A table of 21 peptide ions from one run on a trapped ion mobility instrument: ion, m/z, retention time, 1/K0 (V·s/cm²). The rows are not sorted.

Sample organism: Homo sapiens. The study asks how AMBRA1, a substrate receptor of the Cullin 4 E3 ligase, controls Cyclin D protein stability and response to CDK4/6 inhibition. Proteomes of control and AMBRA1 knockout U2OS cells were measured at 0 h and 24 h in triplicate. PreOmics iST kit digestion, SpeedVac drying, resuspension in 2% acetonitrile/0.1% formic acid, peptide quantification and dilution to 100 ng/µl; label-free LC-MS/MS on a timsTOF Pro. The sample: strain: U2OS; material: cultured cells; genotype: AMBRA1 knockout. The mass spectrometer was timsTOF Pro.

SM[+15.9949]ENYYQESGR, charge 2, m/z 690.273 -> 1/K0 0.955, RT 6.1 min
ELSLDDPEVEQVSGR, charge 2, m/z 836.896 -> 1/K0 1.078, RT 19.1 min
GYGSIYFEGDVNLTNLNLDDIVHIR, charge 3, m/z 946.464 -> 1/K0 1.072, RT 35.4 min
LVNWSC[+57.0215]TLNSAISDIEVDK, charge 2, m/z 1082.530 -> 1/K0 1.237, RT 32.1 min
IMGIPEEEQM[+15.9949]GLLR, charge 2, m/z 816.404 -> 1/K0 1.063, RT 22.5 min
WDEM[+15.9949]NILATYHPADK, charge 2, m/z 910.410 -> 1/K0 1.116, RT 20.0 min
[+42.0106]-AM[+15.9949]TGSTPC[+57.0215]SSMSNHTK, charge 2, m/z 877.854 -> 1/K0 1.103, RT 7.0 min
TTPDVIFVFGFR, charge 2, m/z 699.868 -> 1/K0 1.007, RT 33.0 min
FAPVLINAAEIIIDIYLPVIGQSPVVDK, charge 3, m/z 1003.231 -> 1/K0 1.108, RT 47.1 min
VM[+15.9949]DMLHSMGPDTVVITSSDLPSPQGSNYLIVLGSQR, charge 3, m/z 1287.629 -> 1/K0 1.181, RT 31.9 min
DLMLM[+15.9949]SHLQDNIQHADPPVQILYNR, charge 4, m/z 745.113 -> 1/K0 0.973, RT 28.7 min
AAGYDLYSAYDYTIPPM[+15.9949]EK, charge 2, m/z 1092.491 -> 1/K0 1.222, RT 23.9 min
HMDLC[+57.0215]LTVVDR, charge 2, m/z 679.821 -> 1/K0 0.971, RT 19.1 min
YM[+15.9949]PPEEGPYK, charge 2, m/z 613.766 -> 1/K0 0.912, RT 10.0 min
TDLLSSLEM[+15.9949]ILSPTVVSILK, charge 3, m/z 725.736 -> 1/K0 0.993, RT 47.0 min
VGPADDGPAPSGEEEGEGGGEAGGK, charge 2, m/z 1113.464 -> 1/K0 1.174, RT 8.9 min
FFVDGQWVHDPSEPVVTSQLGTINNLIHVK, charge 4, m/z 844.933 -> 1/K0 1.073, RT 32.5 min
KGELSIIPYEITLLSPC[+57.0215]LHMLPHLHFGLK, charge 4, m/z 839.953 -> 1/K0 1.069, RT 37.4 min
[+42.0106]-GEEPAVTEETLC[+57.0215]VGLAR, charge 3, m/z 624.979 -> 1/K0 0.920, RT 23.9 min
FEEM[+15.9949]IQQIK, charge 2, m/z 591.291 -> 1/K0 0.933, RT 13.1 min
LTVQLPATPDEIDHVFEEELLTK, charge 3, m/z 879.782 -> 1/K0 1.018, RT 35.8 min